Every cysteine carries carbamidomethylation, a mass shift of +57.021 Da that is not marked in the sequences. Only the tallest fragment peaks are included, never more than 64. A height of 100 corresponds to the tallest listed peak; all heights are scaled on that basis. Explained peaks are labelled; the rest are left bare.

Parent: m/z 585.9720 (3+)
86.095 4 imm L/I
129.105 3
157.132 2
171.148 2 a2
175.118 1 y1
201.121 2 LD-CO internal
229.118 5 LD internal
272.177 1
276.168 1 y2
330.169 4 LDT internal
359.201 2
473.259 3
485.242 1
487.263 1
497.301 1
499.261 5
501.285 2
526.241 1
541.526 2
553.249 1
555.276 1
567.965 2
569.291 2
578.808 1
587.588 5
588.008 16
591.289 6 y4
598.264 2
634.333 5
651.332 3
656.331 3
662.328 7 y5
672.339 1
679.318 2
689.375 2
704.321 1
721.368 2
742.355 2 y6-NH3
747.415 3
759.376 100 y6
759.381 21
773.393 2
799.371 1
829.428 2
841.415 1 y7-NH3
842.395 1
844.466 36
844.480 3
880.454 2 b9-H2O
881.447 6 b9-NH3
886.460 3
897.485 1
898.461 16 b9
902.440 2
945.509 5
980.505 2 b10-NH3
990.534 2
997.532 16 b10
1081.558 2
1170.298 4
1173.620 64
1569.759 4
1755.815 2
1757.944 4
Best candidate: VVALDTQNGVPAWETR - probable, 90%
Mods: none
Molecular formula: C77H122N22O25
Monoisotopic mass: 1754.8951 Da
Error: -0.6 ppm
Matched intensity: 43%
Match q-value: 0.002
Protein's organism: Pseudomonas fluorescens
Residues the ladder does not order: V1-G9, W13-E14

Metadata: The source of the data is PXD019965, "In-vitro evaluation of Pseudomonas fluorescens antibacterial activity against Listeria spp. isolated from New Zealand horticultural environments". organism=Pseudomonas fluorescens. Experimental condition: material: cells; medium: BHI broth; time: 24 h growth; extract: whole-cell lysate, tryptic digest. Digested with trypsin. Instrument | TripleTOF 6600.